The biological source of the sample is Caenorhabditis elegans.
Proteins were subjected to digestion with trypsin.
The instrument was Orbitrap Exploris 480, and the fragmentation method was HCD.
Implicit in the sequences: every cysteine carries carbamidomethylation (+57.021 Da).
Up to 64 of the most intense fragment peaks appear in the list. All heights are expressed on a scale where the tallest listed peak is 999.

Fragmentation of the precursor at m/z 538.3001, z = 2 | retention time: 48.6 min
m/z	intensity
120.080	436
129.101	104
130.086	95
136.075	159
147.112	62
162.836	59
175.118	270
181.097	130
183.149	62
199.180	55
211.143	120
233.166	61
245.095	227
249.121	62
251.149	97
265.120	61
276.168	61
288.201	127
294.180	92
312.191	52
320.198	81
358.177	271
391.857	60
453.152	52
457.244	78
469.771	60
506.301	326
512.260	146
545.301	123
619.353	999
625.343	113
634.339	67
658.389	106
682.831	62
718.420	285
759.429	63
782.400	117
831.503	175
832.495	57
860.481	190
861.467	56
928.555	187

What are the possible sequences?
M[+15.9949]PLVPSFLR, confident, 99%

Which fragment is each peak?
120.080 immonium F, 175.118 y1, 181.097 b2-CH4SO, 183.149 int. PL-CO, 211.143 int. PL, 245.095 b2, 288.201 y2, 294.180 b3-CH4SO, 358.177 b3, 457.244 b4, 506.301 precursor-CH4SO²⁺, 619.353 y5, 718.420 y6, 831.503 y7, 928.555 y8

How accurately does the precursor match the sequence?
The calculated m/z comes out at 538.3021, for an error of -3.7 ppm.

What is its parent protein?
Intramembrane protease 2 (imp-2, P49049), residues 200 to 208.

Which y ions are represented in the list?
y1, y2, y5, y6, y7 and y8.